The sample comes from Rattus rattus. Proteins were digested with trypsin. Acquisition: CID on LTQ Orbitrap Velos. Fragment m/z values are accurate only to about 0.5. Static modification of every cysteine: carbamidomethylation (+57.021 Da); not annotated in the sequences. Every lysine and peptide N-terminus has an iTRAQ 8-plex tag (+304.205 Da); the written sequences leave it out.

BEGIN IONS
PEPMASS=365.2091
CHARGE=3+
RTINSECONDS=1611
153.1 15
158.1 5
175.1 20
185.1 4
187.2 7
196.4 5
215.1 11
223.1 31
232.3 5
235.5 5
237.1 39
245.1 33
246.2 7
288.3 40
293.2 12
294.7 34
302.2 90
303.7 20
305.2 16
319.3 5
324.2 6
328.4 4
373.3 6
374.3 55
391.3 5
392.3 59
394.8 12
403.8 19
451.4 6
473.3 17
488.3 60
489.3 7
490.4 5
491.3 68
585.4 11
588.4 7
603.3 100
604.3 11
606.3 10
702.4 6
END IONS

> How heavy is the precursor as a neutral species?
1092.605 Da, obtained as 3 × (m/z − 1.00728).

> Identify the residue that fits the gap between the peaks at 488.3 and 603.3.
The spacing of 115.0 matches aspartate (D), whose residue mass is 115.0.

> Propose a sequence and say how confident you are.
SVDEALR
Estimated probability: 99%

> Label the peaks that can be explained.
175.1 = y1; 288.3 = y2; 488.3 = y4; 245.1 = y4^2; 603.3 = y5; 302.2 = y5^2; 702.4 = y6; 392.3 = b1; 491.3 = b2; 606.3 = b3; 303.7 = b3^2; 403.8 = b5^2; 158.1 = y1-NH3; 293.2 = y5-H2O^2; 473.3 = b2-H2O; 588.4 = b3-H2O; 394.8 = b5-H2O^2; 451.4 = b6-H2O^2; 489.3 = y4 iso1; 604.3 = y5 iso1

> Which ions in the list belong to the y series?
y1, y2, y4, y5 and y6.

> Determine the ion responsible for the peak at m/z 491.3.
The peak at m/z 491.3 is b2: the first 2 residues (SV), charge 1+.

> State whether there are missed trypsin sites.
None.

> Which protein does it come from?
Peroxiredoxin-2 (Prdx2, P35704, Rattus norvegicus), residues 151 to 157; number of other genes with the same peptide: 2.